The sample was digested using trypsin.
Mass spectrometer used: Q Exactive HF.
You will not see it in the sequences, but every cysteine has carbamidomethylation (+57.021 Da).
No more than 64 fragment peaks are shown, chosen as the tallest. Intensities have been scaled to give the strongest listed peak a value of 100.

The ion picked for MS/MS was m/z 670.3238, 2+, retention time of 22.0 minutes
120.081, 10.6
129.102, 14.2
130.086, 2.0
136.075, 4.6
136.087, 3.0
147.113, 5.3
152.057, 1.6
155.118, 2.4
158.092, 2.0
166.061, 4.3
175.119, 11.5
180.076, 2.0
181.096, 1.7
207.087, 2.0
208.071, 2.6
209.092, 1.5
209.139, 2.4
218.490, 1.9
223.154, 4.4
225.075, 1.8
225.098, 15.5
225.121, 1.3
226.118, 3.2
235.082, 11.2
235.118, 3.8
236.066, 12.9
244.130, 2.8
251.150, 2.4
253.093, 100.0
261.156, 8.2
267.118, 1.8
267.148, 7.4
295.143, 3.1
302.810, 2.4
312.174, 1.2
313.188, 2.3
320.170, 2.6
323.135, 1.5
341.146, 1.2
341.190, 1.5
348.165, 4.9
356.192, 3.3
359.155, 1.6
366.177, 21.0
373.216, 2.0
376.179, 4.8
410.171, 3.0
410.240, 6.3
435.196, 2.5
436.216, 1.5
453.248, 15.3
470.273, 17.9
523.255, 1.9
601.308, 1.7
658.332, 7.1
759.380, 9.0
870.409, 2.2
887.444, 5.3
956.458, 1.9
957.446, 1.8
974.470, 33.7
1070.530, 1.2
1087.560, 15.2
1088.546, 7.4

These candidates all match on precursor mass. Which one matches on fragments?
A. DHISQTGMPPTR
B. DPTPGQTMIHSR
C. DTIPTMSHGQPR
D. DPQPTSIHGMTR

DHISQTGMPPTR, option A. Matched ions (b and y): 11 for A, 1 for B, 1 for C and 2 for D.

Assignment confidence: 0.99
Annotated peaks: 175.12 y1, 373.22 y3, 470.27 y4, 601.31 y5, 658.33 y6, 759.38 y7, 887.44 y8, 974.47 y9, 1087.56 y10, 253.09 b2, 366.18 b3, 158.09 y1-NH3, 356.19 y3-NH3, 453.25 y4-NH3, 870.41 y8-NH3, 956.46 y9-H2O, 957.45 y9-NH3, 1070.53 y10-NH3, 235.08 b2-H2O, 348.17 b3-H2O, 435.20 b4-H2O, 225.10 a2, 223.15 HI-CO internal, 251.15 HI internal